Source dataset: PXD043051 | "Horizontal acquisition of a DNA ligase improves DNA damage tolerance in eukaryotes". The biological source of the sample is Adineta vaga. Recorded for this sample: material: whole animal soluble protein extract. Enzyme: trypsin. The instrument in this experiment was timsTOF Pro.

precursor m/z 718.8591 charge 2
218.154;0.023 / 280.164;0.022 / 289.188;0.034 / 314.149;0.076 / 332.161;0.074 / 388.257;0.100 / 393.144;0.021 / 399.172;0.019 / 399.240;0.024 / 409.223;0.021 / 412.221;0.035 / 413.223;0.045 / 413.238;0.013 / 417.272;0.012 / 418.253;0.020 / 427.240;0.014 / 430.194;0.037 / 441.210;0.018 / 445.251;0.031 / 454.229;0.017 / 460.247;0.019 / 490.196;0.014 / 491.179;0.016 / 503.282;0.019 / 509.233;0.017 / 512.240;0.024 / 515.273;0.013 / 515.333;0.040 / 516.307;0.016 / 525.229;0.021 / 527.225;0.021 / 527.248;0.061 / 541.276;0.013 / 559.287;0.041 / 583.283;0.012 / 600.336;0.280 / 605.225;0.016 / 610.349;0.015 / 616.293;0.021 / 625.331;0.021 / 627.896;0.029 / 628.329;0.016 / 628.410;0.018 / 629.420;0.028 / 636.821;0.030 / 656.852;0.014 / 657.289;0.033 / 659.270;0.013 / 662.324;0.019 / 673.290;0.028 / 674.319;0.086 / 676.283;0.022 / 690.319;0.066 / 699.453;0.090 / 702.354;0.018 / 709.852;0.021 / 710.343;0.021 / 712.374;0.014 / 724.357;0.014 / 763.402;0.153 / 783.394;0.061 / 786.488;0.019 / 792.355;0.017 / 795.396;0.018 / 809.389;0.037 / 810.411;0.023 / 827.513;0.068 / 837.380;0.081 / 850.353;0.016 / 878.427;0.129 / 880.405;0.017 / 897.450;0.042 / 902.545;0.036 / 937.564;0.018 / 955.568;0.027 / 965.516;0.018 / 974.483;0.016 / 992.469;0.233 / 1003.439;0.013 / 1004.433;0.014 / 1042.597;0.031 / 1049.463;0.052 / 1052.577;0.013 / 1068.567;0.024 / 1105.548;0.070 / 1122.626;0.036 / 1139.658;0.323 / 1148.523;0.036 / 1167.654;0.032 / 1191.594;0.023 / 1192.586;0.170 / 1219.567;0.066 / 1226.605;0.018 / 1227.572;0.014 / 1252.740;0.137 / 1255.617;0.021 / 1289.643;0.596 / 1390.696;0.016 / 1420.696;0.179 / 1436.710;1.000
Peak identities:
* 289.188 = y3+
* 388.257 = y4+
* 503.282 = y5+
* 600.336 = y6+
* 763.402 = y7+
* 878.427 = y8+
* 992.469 = y9+
* 1105.548 = y10+
* 1192.586 = y11+
* 1289.643 = y12+
* 332.161 = b3+
* 445.251 = b4+
* 559.287 = b5+
* 674.319 = b6+
* 837.380 = b7+
* 1049.463 = b9+
* 1148.523 = b10+
* 1219.567 = b11+
* 314.149 = b3-H2O+
* 427.240 = b4-H2O+
* 541.276 = b5-H2O+
* 657.289 = b6-NH3+
* 809.389 = a7+
* 709.852 = prec-H2O++
* 710.343 = prec-NH3++
* 1436.710 = prec+
* 393.144 = int(NDY)
* 412.221 = int(PSIN)
* 430.194 = int(SIND)
* 454.229 = int(PDVAA)
* 490.196 = int(NDYP)
* 491.179 = int(DYPD)
* 527.248 = int(PSIND)
First choice: FPSINDYPDVAAK [confident]
Molecular formula: C66H97N15O21
Theoretical neutral mass: 1435.6983 Da
Mass error: +3.7 ppm
Matched intensity: 63%
Measured neutral mass: 1435.704 Da
Residues whose order the peaks leave open: A12-K13